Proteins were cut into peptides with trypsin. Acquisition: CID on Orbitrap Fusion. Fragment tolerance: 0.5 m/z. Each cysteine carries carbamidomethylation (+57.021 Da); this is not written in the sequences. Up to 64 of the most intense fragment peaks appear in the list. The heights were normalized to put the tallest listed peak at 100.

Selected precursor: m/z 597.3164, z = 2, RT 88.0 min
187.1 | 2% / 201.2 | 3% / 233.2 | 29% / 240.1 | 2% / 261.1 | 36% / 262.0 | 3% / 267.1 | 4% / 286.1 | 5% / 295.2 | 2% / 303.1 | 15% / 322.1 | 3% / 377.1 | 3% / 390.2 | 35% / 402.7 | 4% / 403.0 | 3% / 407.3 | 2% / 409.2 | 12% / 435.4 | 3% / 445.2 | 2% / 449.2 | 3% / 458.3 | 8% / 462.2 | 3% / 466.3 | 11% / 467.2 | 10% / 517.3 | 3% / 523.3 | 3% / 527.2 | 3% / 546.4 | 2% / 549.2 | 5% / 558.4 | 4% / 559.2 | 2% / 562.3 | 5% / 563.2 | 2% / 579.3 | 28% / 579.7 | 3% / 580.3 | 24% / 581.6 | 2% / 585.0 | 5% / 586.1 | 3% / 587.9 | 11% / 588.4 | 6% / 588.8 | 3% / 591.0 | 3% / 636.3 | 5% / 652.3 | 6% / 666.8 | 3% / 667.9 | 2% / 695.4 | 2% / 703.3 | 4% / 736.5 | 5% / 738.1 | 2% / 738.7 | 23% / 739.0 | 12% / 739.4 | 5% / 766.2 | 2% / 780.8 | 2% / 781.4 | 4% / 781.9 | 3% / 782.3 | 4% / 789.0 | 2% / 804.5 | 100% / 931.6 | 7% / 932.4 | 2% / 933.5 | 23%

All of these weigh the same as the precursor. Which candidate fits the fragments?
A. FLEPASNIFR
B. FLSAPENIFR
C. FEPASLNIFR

A: FLEPASNIFR.

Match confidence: almost certain, 99%
Peak identities:
- y2 +FR, 322.1
- y3 +I, 435.4
- y4 +N, 549.2
- y5 +S, 636.3
- y7 +PA, 804.5
- y8 +E, 933.5
- b2 +FL, 261.1
- b3 +E, 390.2
- y8-H2O++, 458.3
- a2, 233.2